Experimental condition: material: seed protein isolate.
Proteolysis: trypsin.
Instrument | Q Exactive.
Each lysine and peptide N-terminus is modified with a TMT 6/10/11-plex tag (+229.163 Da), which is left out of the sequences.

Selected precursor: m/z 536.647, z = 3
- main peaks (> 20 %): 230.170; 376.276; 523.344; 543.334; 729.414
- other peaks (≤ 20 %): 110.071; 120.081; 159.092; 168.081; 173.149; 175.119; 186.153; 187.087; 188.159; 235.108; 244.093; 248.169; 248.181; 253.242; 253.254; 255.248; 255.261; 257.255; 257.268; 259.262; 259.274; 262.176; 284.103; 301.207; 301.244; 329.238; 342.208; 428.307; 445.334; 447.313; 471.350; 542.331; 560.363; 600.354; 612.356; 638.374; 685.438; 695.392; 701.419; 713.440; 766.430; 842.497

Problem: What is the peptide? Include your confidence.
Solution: VVDWLAGDFK (99%)

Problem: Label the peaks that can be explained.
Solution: y1 = 376.276 | y2 = 523.344 | y2²⁺ = 262.176 | y3 = 638.374 | y4 = 695.392 | y5 = 766.430 | b1 = 329.238 | b2 = 428.307 | b3 = 543.334 | b4 = 729.414 | b5 = 842.497 | a1 = 301.244 | a4 = 701.419 | internal AGD = 244.093 | imm(F) = 120.081 | imm(W) = 159.092 | intact tag = 230.170